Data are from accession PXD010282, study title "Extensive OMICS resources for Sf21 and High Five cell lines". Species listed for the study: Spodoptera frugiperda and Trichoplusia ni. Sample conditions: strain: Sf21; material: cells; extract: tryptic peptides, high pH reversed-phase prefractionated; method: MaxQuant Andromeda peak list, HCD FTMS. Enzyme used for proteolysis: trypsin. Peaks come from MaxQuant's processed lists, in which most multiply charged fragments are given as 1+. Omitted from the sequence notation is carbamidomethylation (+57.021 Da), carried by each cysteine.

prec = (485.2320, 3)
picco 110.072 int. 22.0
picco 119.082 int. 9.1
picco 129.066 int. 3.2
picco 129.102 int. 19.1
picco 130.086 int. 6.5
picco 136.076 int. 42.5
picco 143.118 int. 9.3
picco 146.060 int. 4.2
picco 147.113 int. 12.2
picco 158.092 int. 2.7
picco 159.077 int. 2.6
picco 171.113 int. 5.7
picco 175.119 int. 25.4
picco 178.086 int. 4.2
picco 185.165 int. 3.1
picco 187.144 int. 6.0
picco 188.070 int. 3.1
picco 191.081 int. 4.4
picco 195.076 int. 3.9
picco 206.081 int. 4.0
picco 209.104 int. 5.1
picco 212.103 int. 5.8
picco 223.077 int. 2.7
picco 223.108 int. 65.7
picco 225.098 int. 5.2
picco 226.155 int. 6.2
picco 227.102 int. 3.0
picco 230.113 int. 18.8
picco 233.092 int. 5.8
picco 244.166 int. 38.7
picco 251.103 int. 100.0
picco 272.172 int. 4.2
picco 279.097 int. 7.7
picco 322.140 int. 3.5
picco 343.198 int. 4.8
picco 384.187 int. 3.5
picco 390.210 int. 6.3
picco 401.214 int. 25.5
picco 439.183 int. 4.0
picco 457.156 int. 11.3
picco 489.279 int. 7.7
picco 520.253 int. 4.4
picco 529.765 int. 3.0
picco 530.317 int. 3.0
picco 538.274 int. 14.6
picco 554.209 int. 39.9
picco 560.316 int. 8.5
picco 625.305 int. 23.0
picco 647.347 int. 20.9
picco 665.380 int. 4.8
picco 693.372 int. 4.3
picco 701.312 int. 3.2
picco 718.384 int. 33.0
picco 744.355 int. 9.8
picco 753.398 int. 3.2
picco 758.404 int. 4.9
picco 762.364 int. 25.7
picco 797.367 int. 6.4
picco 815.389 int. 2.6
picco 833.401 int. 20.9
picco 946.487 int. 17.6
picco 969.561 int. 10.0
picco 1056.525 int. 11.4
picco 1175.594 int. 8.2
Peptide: DYTQLAHSHPER - near certain, 99%
Mods: none; Calculated mass: 1452.6746 Da; Precursor mass error: -0.3 ppm; Backbone bonds with an ion: 8 of 11; Order not shown by the fragments: D1-Y2, T3-Q4, P10-E11
Fragment matches:
  110.072 Imm-H
  136.076 Imm-Y
  158.092 y1-NH3+
  175.119 y1+
  209.104 AH internal
  212.103 TQ-H2O internal
  225.098 HS internal
  227.102 PE internal
  230.113 TQ internal
  251.103 a2+
  279.097 b2+
  343.198 TQL internal
  384.187 y3-NH3+
  401.214 y3+
  538.274 y4+
  625.305 y5+
  744.355 y6-H2O+
  762.364 y6+
  815.389 y7-H2O+
  833.401 y7+
  946.487 y8+
  1056.525 y9-H2O+
  1175.594 y10+